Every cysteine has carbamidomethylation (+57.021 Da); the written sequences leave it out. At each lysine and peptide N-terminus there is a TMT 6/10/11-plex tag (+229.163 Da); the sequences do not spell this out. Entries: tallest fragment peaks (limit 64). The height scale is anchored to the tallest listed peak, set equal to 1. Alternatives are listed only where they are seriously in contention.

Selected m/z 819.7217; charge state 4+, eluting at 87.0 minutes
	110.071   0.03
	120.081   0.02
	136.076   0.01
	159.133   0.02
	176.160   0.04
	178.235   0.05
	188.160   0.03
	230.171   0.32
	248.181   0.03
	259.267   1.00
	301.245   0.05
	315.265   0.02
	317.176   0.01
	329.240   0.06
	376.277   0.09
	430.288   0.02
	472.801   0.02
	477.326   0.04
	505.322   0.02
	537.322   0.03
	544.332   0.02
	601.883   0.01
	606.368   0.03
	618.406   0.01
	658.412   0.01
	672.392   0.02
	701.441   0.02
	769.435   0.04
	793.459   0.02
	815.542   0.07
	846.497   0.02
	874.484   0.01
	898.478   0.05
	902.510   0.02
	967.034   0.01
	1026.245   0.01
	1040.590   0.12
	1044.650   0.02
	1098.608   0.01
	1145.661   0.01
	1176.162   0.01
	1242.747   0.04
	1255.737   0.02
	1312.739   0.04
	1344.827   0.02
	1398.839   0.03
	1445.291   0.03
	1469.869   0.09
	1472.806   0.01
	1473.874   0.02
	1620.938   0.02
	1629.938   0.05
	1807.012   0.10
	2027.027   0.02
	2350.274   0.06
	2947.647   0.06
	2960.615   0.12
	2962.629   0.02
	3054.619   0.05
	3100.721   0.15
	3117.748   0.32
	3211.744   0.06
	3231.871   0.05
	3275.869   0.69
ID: VTNQTTLKEFADTLKEYETK
ID confidence: firm, 99%
Competing matches: nothing close
Molecular formula: C136[13C]16H247N29[15N]4O45
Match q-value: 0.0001
Residues whose order the peaks leave open: L7-K8, T13-L14
Peak identities: imm(F) = 120.081; imm(Y) = 136.076; tag ion = 230.171; a1 = 301.245; b1 = 329.240; y1 = 376.277; b2 = 430.288; y2 = 477.326; b3 = 544.332; y3 = 606.368; b4 = 672.392; y4 = 769.435; b11++ = 846.497; b6 = 874.484; y5 = 898.478; y6 = 1255.737; b8 = 1344.827; y8 = 1469.869; b9 = 1473.874; b10 = 1620.938; b12 = 1807.012; y19 = 2947.647; prec = 3275.869

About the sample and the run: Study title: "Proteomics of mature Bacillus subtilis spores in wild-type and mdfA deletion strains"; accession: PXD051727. The sample was taken from Bacillus subtilis PY79. The sample: strain: PY79; material: mature spores; extract: high pH reversed-phase peptide fraction; fraction: 5. Digestion of the proteins employed trypsin. MS instrument: Orbitrap Fusion.